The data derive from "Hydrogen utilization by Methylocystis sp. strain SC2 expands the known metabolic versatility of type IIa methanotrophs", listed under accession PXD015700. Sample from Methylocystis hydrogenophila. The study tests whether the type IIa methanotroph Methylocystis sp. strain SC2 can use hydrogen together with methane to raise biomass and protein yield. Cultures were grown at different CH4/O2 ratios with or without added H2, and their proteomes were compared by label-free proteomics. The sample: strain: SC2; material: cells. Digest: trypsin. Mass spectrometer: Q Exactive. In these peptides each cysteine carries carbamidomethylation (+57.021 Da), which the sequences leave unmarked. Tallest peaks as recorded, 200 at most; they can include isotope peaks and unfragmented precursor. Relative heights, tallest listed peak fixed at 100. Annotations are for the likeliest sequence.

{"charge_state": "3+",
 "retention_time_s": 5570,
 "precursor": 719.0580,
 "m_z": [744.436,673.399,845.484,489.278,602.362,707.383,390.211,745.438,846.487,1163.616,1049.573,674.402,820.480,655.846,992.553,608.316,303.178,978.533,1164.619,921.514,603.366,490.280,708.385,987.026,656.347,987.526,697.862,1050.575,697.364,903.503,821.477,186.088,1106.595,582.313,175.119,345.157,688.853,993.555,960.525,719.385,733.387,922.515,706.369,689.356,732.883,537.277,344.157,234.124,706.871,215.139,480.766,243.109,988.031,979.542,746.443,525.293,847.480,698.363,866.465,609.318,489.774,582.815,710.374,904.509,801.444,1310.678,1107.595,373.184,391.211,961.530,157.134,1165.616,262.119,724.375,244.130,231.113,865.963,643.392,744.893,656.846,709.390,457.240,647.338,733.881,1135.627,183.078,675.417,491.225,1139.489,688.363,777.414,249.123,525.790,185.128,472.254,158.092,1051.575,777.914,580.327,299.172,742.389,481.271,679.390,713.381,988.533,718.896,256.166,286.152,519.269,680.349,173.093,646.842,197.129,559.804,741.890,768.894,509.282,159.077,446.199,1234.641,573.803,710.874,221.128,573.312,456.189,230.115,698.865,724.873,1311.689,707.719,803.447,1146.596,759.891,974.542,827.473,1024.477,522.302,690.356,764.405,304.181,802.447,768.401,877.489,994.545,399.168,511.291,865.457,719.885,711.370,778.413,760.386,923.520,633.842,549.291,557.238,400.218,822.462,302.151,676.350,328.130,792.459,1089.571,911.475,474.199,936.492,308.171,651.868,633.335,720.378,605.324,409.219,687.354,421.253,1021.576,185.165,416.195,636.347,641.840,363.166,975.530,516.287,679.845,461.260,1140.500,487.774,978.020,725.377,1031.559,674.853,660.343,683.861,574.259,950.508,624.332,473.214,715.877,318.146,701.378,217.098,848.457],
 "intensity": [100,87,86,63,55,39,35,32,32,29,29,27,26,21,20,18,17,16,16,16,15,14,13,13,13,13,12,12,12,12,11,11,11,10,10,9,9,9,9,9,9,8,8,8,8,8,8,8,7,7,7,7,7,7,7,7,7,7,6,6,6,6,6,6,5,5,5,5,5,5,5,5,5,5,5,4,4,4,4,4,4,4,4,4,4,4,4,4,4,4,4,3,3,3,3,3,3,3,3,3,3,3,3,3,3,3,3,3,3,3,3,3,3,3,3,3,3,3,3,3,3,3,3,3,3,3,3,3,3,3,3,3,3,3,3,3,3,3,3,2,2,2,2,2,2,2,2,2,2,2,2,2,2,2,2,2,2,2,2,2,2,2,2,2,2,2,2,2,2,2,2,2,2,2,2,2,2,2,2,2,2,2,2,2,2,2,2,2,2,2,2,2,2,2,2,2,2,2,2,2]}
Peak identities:
y_1 +R 175.12
y_3 +GA 303.18
y_6 +VVT 602.36
y_7 +A 673.40
y_8 +A 744.44
y_9 +T 845.48
y_10 +F 992.55
y_11 +N 1106.60
b_2 +AN 186.09
b_3 +L 299.17
b_4 +T 400.22
b_5 +H 537.28
b_6 +A 608.32
b_7 +V 707.38
b_9 +LT 921.51
b_9++ 461.26
b_10 +G 978.53
b_10++ 489.77
b_11 +A 1049.57
b_11++ 525.29
b_12 +N 1163.62
b_12++ 582.31
b_13 +F 1310.68
b_13++ 655.85
b_14++ +T 706.37
b_15++ +A 741.89
b_16++ +A 777.41
y_3-NH3 286.15
y_9-H2O 827.47
y_10-H2O 974.54
y_10-NH3 975.53
y_10-H2O++ 487.77
y_11-NH3 1089.57
y_17-NH3++ 801.44
b_5-H2O 519.27
b_8-NH3 803.45
b_9-H2O 903.50
b_10-H2O 960.53
b_10-H2O++ 480.77
b_11-H2O 1031.56
b_11-H2O++ 516.29
b_12-NH3 1146.60
b_12-H2O++ 573.31
b_12-NH3++ 573.80
b_13-H2O++ 646.84
b_13-NH3++ 647.34
b_14-H2O++ 697.36
b_14-NH3++ 697.86
b_15-H2O++ 732.88
b_16-H2O++ 768.40
b_16-NH3++ 768.89
a_2 158.09
a_5 509.28
a_7 679.39
a_11 1021.58
a_12 1135.63
p-NH3+++ 713.38
internal TG 159.08
internal TA 173.09
internal LT-H2O 197.13
internal LT 215.14
internal FT-CO 221.13
internal TGA 230.12
internal FT-H2O 231.11
internal NF-CO 234.12
internal GAN 243.11
internal TAA 244.13
internal FT 249.12
internal NF 262.12
internal HAV 308.17
internal TGAN 344.16
internal NFT-H2O 345.16
internal NFT 363.17
internal THAV 409.22
internal HAVL 421.25
y_3 13C 304.18
b_10-H2O++ 13C 481.27
b_11++ 13C 525.79
b_12++ 13C 582.82
y_6 13C 603.37
b_6 13C 609.32
b_13++ 13C 656.35
b_13++ 13C2 656.85
y_7 13C 674.40
b_14-NH3++ 13C 698.36
b_14-NH3++ 13C2 698.87
b_14++ 13C 706.87
b_7 13C 708.39
b_7 13C2 709.39
b_15-H2O++ 13C 733.39
b_15++ 13C 742.39
y_8 13C 745.44
y_8 13C2 746.44
b_16++ 13C 777.91
b_16++ 13C2 778.41
y_9 13C 846.49
b_9-H2O 13C 904.51
b_9 13C 922.52
b_9 13C2 923.52
b_10-H2O 13C 961.53
b_10 13C 979.54
y_10 13C 993.56
b_11 13C 1050.58
b_11 13C2 1051.58
y_11 13C 1107.60
b_12 13C 1164.62
b_12 13C2 1165.62
b_13 13C 1311.69
Sequences that fit:
#1 ANLTHAVLTGANFTAAVVTGAR (firm, 99%)
Monoisotopic mass: 2154.1546 Da
Precursor error: -1.1 ppm
Share of listed intensity explained: 72%
Backbone bonds with an ion: 16 of 21
Neutral mass: 2154.152 Da
Residues the ladder does not order: A1-N2, L8-T9, V17-T19, G20-A21